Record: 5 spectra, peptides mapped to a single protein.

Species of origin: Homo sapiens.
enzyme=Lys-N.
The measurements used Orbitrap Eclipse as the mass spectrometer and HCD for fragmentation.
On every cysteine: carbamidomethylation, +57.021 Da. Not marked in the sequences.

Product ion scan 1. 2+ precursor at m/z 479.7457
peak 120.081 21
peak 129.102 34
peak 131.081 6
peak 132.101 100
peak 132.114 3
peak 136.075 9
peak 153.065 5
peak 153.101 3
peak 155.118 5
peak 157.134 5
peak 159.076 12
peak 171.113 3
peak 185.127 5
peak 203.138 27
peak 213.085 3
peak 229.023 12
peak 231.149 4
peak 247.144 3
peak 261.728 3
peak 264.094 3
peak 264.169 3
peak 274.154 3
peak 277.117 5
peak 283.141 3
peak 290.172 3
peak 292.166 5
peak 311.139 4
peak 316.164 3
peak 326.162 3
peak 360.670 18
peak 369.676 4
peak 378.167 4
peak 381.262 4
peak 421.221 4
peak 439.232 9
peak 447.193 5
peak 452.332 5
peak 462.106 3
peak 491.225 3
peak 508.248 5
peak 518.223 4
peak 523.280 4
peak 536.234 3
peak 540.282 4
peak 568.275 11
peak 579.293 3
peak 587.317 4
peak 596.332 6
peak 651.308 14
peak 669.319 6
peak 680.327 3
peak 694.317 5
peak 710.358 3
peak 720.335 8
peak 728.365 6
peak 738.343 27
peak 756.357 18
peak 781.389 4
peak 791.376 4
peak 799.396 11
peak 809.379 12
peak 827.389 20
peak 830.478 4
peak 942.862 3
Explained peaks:
y1 +L 132.101
y2 +A 203.138
y3 +S 290.172
b2 +KY 292.166
b3 +F 439.232
b4 +E 568.275
b5 +T 669.319
b6 +S 756.357
b7 +A 827.389
y2-H2O 185.127
b2-H2O 274.154
b3-H2O 421.221
b5-H2O 651.308
b5-H2O²⁺ 326.162
b6-H2O 738.343
b6-H2O²⁺ 369.676
b7-H2O 809.379
a2 264.169
a4 540.282
a7 799.396
internal-SA-CO 131.081
internal-SA 159.076
internal-FE 277.117
internal-YF-CO 283.141
internal-YF 311.139
internal-FET 378.167
imm F 120.081
imm Y 136.075
Peptide call: KYFETSAL
Match probability: 0.99

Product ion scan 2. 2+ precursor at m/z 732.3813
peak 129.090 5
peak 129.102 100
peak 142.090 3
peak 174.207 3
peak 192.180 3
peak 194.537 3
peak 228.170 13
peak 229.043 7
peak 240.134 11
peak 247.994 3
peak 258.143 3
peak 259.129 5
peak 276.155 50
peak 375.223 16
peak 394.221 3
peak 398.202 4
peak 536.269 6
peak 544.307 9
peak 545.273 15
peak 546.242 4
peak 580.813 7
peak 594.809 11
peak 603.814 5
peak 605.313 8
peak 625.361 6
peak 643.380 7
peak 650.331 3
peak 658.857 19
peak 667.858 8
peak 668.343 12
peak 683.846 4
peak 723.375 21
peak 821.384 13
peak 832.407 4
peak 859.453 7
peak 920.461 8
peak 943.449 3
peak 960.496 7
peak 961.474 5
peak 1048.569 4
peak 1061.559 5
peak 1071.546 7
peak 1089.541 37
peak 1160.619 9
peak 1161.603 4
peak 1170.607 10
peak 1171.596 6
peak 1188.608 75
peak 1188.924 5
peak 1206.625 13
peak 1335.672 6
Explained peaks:
y2 +KE 276.155
y3 +V 375.223
y5 +TE 605.313
y7 +SE 821.384
y8 +V 920.461
y9 +K 1048.569
y11 +GT 1206.625
y11²⁺ 603.814
y12 +E 1335.672
y12²⁺ 668.343
b2 +KE 258.143
b5 +GTK 544.307
b6 +V 643.380
b8 +SE 859.453
b9 +T 960.496
b10 +E 1089.541
b10²⁺ 545.273
b11 +V 1188.608
b11²⁺ 594.809
b12²⁺ +K 658.857
y2-NH3 259.129
b2-H2O 240.134
b4-H2O 398.202
b6-H2O 625.361
b10-H2O 1071.546
b10-H2O²⁺ 536.269
b11-H2O 1170.607
b11-NH3 1171.596
b12-NH3²⁺ 650.331
a11 1160.619
p-H2O²⁺ 723.375
internal-KV 228.170
Peptide call: KEGTKVSETEVKE
Match probability: 0.99

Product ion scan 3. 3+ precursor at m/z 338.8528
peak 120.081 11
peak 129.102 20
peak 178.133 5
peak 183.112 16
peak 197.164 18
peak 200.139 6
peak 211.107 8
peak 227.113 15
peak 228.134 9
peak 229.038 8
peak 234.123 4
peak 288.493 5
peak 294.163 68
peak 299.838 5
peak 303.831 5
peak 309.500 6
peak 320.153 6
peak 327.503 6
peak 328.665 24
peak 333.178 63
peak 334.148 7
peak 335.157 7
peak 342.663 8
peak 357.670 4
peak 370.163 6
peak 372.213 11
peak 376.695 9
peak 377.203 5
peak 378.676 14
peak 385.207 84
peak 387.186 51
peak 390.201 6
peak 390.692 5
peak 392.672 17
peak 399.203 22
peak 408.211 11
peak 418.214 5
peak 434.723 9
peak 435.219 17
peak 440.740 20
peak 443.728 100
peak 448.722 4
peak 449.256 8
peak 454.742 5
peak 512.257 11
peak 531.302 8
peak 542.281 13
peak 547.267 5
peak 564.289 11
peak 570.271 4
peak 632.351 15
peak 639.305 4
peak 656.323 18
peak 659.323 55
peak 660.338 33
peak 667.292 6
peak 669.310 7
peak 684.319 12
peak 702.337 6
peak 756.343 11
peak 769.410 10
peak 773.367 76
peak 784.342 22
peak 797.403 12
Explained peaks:
y2 +HA 227.113
y4 +RE 512.257
y5 +F 659.323
y6 +N 773.367
y6²⁺ 387.186
y7²⁺ +L 443.728
y6-NH3 756.343
y6-NH3²⁺ 378.676
y7-H2O²⁺ 434.723
y7-NH3²⁺ 435.219
b7-NH3²⁺ 454.742
p-NH3³⁺ 333.178
internal-LN-CO 200.139
internal-LN 228.134
internal-LNFR 531.302
imm F 120.081
Peptide call: KLNFREHA
Match probability: 0.99

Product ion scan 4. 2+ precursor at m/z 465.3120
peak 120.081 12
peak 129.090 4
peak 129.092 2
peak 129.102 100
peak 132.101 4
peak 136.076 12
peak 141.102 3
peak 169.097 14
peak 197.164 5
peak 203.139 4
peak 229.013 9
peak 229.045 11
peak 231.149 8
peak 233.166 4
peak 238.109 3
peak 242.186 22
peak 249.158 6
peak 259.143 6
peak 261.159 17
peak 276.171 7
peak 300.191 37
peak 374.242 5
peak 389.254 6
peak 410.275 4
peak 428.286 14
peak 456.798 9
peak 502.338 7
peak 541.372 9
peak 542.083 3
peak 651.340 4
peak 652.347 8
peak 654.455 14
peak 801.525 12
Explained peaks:
y1 +I 132.101
y2 +A 203.139
y3 +P 300.191
y4 +K 428.286
y5 +L 541.372
y6 +I 654.455
y7 +F 801.525
b2 +KF 276.171
b3 +I 389.254
b4 +L 502.338
y4-H2O 410.275
b2-NH3 259.143
p-NH3²⁺ 456.798
internal-FIL 374.242
imm F 120.081
Peptide call: KFILKPAI
Match probability: 0.99

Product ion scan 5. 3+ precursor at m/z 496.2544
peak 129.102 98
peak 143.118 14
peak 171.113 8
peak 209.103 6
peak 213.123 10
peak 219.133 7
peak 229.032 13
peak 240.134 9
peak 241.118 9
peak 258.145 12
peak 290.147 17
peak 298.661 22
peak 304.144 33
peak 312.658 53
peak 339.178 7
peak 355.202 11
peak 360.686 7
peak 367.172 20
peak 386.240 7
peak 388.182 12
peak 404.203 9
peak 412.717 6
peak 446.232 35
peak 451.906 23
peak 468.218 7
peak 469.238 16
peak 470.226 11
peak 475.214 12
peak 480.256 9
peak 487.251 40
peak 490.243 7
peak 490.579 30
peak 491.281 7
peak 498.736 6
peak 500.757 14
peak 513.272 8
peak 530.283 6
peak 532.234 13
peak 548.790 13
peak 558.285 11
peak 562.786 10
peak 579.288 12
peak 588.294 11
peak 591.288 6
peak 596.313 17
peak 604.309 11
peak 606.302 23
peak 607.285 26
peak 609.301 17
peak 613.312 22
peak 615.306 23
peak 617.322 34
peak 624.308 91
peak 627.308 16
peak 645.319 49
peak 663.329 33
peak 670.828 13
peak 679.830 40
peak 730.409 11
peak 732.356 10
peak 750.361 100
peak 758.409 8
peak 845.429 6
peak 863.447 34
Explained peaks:
y2 +LS 219.133
y5 +KSG 491.281
y6 +D 606.302
y7 +G 663.329
y8 +S 750.361
y9 +I 863.447
y10²⁺ +H 500.757
y13²⁺ +ASA 615.306
y14²⁺ +E 679.830
b2 +KE 258.145
b5 +ASA 487.251
b6 +H 624.308
b6²⁺ 312.658
b8²⁺ +IS 412.717
b10²⁺ +GD 498.736
b11²⁺ +K 562.786
y6-H2O 588.294
y7-H2O 645.319
y8-H2O 732.356
y8-NH3²⁺ 367.172
y9-H2O 845.429
y14-H2O²⁺ 670.828
b2-H2O 240.134
b2-NH3 241.118
b5-H2O 469.238
b5-NH3 470.226
b6-NH3 607.285
b6-NH3²⁺ 304.144
b7-NH3²⁺ 360.686
b8-NH3²⁺ 404.203
a6 596.313
p-H2O³⁺ 490.243
p-NH3³⁺ 490.579
internal-GL-CO 143.118
internal-GL 171.113
internal-AH 209.103
internal-KSGL 386.240
internal-SGDK 388.182
Peptide call: KEASAHISGDKSGLS
Match probability: 0.99

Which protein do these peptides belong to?
Microtubule-associated protein 2 (MAP2, P11137).